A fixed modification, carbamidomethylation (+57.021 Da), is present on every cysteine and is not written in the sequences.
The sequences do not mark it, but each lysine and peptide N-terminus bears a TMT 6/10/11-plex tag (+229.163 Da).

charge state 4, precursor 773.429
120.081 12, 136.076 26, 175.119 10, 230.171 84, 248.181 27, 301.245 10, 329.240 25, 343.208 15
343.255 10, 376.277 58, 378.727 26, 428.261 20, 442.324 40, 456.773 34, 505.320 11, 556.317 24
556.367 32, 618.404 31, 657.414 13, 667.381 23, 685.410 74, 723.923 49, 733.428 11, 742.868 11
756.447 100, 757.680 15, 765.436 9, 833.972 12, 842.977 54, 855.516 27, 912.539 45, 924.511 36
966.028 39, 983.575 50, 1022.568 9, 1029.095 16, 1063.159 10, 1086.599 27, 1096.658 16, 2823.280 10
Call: VLNEAVGALM[Oxidation]YHTITLTREDLEK
Estimated confidence: confident
Molecular formula: C131[13C]8H230N32[15N]2O42S; Calculated monoisotopic mass: 3089.6837 Da; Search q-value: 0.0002; Organism: Homo sapiens; Precursor neutral mass: 3089.687 Da
Ion assignments: 136.076 -> imm(Y); 230.171 -> whole tag; 301.245 -> a(1); 329.240 -> b(1); 376.277 -> y(1); 442.324 -> b(2); 505.320 -> y(2); 556.367 -> b(3); 618.404 -> y(3); 657.414 -> a(4); 667.381 -> y(9) 2+; 685.410 -> b(4); 723.923 -> y(10) 2+; 733.428 -> y(4); 756.447 -> b(5); 765.436 -> y(11)-H2O 2+; 833.972 -> y(12)-H2O 2+; 842.977 -> y(12) 2+; 855.516 -> b(6); 912.539 -> b(7); 924.511 -> y(13) 2+; 983.575 -> b(8); 1096.658 -> b(9)

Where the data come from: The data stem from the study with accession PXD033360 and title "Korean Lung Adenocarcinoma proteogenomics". Species sampled: Homo sapiens. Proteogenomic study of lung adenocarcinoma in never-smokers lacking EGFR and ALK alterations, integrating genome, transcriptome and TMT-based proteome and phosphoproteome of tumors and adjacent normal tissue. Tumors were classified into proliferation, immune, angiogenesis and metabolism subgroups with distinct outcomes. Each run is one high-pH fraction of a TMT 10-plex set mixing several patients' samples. Experimental condition: material: lung tissue; clinical group: never-smoker lung adenocarcinoma without EGFR or ALK alteration; extract: tryptic peptides, high-pH reversed-phase fraction, global proteome; fraction: 9. The sample was digested using trypsin. Mass spectrometer Q Exactive, fragmentation HCD.